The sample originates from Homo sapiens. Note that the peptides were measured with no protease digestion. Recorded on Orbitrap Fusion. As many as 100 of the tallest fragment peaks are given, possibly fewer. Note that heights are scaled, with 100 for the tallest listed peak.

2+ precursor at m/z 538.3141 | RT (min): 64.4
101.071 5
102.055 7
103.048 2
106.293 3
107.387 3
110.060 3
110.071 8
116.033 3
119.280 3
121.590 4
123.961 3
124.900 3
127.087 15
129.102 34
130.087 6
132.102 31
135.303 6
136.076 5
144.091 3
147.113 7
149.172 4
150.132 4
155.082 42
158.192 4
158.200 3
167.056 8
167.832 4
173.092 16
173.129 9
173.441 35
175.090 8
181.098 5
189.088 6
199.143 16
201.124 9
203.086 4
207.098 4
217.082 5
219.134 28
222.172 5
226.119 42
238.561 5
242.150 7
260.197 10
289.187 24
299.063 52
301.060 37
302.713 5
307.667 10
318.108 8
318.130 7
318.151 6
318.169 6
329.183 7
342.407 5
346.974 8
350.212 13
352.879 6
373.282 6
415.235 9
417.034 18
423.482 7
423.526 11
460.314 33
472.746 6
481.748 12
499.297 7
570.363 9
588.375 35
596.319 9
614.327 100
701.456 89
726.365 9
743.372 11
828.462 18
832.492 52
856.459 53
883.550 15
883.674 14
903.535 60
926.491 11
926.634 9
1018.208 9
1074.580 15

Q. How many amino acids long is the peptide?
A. 10 residues long.

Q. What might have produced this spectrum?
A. ATAMLQSLLK - 99%

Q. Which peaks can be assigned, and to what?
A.
147.113  y1+
260.197  y2+
373.282  y3+
460.314  y4+
588.375  y5+
701.456  y6+
832.492  y7+
903.535  y8+
173.092  b2+
129.102  y1-H2O+
130.087  y1-NH3+
570.363  y5-H2O+
155.082  b2-H2O+
226.119  b3-H2O+
329.183  internal LQS
101.071  Q immonium

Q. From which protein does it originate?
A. Unconventional myosin-VI (MYO6, Q9UM54), residues 1285 to 1294.